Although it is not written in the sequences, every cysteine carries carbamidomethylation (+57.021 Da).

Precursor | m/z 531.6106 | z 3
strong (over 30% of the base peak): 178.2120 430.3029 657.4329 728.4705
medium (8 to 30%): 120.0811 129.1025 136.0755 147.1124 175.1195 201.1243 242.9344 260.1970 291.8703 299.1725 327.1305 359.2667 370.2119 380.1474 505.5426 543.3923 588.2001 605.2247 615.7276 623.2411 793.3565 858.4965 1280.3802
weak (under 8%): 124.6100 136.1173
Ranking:
1. ENTYDLEANLAVLK (confidence 99%)
Mods: none
Molecular formula: C70H113N17O25
Theoretical neutral mass: 1591.8094 Da
Precursor mass error: +0.4 ppm
Cleavages seen: 8 of 13
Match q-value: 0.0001
Peak annotations: 129.10 (y1-H2O), 136.08 (immonium Y), 147.11 (y1), 260.20 (y2), 299.17 (internal-ANL), 327.13 (b3-H2O), 359.27 (y3), 370.21 (internal-ANLA), 380.15 (internal-TYD), 430.30 (y4), 543.39 (y5), 605.22 (b5-H2O), 623.24 (b5), 657.43 (y6), 728.47 (y7)

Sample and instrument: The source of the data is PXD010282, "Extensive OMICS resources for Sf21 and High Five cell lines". The study covers Spodoptera frugiperda and Trichoplusia ni. Conditions of this sample: strain: High Five; material: cells; extract: tryptic peptides, high pH reversed-phase prefractionated; method: MaxQuant Andromeda peak list, HCD FTMS. The digesting enzyme was trypsin. Note that fragments of known charge are reported as if singly charged.